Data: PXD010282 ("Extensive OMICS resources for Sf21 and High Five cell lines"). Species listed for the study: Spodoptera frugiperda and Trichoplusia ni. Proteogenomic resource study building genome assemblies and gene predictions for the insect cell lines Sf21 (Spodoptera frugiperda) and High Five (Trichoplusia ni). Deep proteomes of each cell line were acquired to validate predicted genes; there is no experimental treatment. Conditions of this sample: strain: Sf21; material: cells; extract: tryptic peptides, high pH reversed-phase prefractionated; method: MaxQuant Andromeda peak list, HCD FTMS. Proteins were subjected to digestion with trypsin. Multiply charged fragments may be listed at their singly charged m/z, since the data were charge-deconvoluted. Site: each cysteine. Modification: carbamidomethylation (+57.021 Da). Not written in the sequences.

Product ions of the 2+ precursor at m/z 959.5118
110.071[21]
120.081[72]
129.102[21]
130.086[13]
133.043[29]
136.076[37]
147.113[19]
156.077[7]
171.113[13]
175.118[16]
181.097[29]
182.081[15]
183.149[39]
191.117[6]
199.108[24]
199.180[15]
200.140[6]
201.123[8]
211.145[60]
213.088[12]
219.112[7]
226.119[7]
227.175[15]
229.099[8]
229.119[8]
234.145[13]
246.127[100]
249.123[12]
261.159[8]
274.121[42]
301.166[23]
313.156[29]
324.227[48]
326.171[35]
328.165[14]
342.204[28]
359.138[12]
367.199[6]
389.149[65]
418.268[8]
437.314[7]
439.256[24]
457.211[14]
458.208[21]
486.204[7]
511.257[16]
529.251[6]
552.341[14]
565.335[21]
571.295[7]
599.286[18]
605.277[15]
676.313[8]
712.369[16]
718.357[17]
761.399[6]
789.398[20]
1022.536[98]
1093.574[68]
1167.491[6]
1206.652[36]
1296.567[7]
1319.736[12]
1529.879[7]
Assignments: 147.11 [y1] | 234.15 [y2] | 418.27 [y4] | 565.34 [y5] | 1022.54 [y9] | 1093.57 [y10] | 1206.65 [y11] | 1319.74 [y12] | 1529.88 [y14] | 274.12 [b2] | 389.15 [b3] | 486.20 [b4] | 599.29 [b5] | 712.37 [b6] | 129.10 [y1-H2O] | 130.09 [y1-NH3] | 133.04 [a1] | 246.13 [a2] | 458.21 [a4] | 571.30 [a5] | 171.11 [int PT-CO] | 181.10 [int PT-H2O] | 183.15 [int PL-CO] | 199.11 [int PT] | 199.18 [int LL-CO] | 201.12 [int ID-CO] | 211.15 [int PL] | 213.09 [int DP] | 227.18 [int LL] | 229.12 [int ID] | 261.16 [int FL] | 324.23 [int PLL] | 326.17 [int IDP] | 359.14 [int PTC] | 437.31 [int PLLL] | 439.26 [int IDPL] | 605.28 [int PTCVF] | 718.36 [int PTCVFL] | 120.08 [imm F]
Best match: CIDPLLLAPTCVFLASK
Match confidence: secure, 99%
Close rivals: none close
Mods: only the fixed ones
Formula: C87H144N20O24S2
Precursor mass error: -0.7 ppm
Intensity explained: 76%
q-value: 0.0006
Order not fixed by the main ion series: C1-I2, P9-V12, L14-A15